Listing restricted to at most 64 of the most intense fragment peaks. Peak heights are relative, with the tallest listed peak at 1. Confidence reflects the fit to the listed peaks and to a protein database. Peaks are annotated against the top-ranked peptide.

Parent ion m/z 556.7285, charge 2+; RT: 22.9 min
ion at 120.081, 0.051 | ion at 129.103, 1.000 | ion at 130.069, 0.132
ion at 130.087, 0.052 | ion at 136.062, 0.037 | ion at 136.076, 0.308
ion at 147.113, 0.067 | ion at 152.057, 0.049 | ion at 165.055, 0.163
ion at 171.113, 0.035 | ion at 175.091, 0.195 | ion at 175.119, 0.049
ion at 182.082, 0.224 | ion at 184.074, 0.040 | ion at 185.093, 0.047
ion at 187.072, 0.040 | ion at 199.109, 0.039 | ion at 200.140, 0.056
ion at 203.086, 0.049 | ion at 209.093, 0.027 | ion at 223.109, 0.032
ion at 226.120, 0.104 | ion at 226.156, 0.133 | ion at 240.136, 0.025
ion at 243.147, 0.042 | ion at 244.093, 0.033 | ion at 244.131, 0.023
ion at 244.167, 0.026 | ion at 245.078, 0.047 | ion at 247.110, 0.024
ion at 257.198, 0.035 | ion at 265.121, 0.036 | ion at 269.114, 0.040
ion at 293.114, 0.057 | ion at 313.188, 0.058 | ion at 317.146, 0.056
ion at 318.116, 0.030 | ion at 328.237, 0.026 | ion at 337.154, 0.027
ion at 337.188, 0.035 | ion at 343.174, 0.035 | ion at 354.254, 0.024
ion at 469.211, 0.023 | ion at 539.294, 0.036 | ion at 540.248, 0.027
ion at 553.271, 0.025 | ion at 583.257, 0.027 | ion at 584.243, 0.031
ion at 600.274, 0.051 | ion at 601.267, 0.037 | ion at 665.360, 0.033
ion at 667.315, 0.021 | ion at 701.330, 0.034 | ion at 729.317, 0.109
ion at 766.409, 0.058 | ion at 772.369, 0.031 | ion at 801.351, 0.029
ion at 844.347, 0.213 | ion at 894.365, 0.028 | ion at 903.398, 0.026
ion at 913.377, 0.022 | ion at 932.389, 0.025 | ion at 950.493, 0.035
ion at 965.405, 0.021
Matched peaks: Imm-Y (136.076); y1 (182.082); b2 (187.072); y2 (269.114); b3 (343.174); b5 (600.274); b6 (729.317); b7 (844.347)
Possible peptides:
- DARQEEDSY (0.99)
Molecular formula: C44H65N13O21 | Mass error: +0.6 ppm | Backbone bonds with an ion: 6 of 8 | Protein: Serine/threonine-protein phosphatase PGAM5, mitochondrial (PGAM5, Q96HS1) | Location: 216-224 | Order not shown by the fragments: D1-A2, Q4-E5

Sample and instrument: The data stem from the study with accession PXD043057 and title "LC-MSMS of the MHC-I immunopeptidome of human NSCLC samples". Sample origin: Homo sapiens. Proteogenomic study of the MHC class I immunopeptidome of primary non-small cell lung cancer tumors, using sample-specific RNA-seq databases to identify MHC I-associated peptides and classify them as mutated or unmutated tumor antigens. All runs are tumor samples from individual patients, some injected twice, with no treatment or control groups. Experimental condition: material: lung tumor tissue; clinical group: non-small cell lung carcinoma; extract: MHC class I immunoprecipitation (W6/32), eluted peptides. Measurement was carried out with no protease digestion. MS instrument: orbitrap.